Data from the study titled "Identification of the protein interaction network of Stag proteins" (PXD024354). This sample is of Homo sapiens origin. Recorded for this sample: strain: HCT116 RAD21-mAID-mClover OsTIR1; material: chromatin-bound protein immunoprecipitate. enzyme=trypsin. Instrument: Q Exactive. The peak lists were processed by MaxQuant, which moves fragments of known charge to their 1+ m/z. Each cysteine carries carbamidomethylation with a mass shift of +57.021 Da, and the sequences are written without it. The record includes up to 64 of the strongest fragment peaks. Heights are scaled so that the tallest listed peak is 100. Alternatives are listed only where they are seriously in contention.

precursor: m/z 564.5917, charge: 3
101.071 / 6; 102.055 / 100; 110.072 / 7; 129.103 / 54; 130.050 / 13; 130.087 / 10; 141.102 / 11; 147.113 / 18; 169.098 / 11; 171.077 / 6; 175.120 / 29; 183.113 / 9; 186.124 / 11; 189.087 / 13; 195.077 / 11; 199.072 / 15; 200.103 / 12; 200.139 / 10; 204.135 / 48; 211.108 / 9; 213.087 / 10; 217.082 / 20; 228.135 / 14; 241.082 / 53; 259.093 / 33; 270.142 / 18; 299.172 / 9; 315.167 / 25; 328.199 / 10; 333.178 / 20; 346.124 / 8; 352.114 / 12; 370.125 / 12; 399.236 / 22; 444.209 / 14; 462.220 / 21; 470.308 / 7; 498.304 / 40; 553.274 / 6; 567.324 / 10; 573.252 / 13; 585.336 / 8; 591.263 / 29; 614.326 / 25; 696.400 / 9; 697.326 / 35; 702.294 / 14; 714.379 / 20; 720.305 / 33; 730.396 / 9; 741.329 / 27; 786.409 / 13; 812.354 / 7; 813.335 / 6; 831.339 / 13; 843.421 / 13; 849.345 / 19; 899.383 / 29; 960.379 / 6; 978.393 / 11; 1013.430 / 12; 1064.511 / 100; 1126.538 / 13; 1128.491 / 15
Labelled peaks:
101.071	Imm-Q
102.055	Imm-E
129.103	y1-18
130.087	y1-17
147.113	y1
183.113	b2-17
186.124	y2-18
200.139	b2
204.135	y2
299.172	int QAV
315.167	y3-18
328.199	b3
333.178	y3
346.124	int SEE
399.236	b4
444.209	y4-18
462.220	y4
470.308	a5
498.304	b5
567.324	b6-18
573.252	y5-18
585.336	b6
591.263	y5
702.294	y6-18
714.379	b7
720.305	y6
831.339	y7-18
843.421	b8
849.345	y7
960.379	y8-18
978.393	y8
Proposed peptides:
* KAQAVSEEEEEEEGK 0.99
Modified residues: none
Precursor error: -0.0 ppm
Backbone bonds with an ion: 13 of 14
From protein: ATP-dependent RNA helicase DDX24 (DDX24, Q9GZR7)
Protein positions: 77-91
Organism: Homo sapiens
Measured neutral mass: 1690.753 Da